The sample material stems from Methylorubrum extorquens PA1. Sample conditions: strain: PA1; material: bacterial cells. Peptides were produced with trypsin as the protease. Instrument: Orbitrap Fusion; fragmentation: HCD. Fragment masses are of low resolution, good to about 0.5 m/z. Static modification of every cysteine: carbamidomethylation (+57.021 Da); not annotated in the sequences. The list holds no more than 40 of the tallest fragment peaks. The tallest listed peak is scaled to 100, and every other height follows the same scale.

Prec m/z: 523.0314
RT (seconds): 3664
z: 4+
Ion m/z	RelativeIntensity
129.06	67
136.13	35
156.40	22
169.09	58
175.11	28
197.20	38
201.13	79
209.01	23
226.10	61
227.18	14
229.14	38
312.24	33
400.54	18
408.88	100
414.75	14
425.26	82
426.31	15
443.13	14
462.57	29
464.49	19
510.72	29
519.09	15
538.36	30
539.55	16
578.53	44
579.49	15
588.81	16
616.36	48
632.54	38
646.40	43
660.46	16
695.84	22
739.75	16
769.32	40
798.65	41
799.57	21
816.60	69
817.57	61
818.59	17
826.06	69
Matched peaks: 175.11 y1 +R, 312.24 y2 +H, 425.26 y3 +I, 538.36 y4 +L, 798.65 y6 +PY, 578.53 y9 2+ +HGY, 695.84 y11 2+ +AY, 769.32 y12 2+ +F, 616.36 y15 3+ +PVI, 646.40 b11 2+, 226.10 b2-H2O, 136.13 imm. Y, 426.31 y3 isotope, 799.57 y6 isotope
Peptide call: DKPVIFAYHGYPYLIHR
Est. probability: 99%
Chemical formula: C102H145N25O23
Calculated monoisotopic mass: 2088.0945 Da
Error: +0.9 ppm
Intensity explained: 37%
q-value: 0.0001
Neutral mass: 2088.096 Da